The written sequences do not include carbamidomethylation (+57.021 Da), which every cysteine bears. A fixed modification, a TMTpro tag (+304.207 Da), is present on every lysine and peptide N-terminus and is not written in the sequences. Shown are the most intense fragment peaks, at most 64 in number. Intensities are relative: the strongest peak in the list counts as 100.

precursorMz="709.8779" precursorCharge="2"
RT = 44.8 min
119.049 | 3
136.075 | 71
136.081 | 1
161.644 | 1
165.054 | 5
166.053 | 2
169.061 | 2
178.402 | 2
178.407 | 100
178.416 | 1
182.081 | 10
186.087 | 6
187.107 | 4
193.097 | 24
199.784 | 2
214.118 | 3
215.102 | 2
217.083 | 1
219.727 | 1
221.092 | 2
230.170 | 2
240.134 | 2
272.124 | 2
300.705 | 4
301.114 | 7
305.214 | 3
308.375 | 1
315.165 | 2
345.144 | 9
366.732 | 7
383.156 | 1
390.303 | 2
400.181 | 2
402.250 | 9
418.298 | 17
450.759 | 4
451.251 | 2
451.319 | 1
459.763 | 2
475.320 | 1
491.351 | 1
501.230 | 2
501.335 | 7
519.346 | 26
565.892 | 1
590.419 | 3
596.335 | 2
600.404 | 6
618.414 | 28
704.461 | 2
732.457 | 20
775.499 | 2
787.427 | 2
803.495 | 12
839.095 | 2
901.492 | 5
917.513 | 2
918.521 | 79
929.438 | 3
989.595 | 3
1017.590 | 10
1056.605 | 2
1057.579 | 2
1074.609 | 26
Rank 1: LTVNADVGYY
Estimated probability: 99%
Mods: only the fixed ones
Monoisotopic mass: 1417.7414 Da
Mass error: -0.1 ppm
Bonds covered: 9 of 9
Termini: one end was not made by the enzyme
Peak assignments:
m/z 136.08: imm. Y
m/z 182.08: y1
m/z 186.09: int. NA
m/z 187.11: int. DV-28
m/z 193.10: int. GY-28
m/z 214.12: int. VN
m/z 215.10: int. DV
m/z 221.09: int. GY
m/z 272.12: int. DVG
m/z 301.11: int. NAD
m/z 305.21: cleaved tag
m/z 315.17: int. TVN
m/z 345.14: y2
m/z 390.30: a1
m/z 400.18: int. VNAD
m/z 418.30: b1
m/z 491.35: a2
m/z 501.23: y4
m/z 501.34: b2-18
m/z 519.35: b2
m/z 590.42: a3
m/z 600.40: b3-18
m/z 618.41: b3
m/z 704.46: a4
m/z 732.46: b4
m/z 775.50: a5
m/z 803.50: b5
m/z 901.49: b6-17
m/z 918.52: b6
m/z 989.60: a7
m/z 1017.59: b7
m/z 1056.61: b8-18
m/z 1057.58: b8-17
m/z 1074.61: b8

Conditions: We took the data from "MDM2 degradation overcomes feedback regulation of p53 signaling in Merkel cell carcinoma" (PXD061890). The sample derives from Homo sapiens. The digest was prepared with trypsin. Spectra from Orbitrap Fusion Lumos, fragmentation method HCD.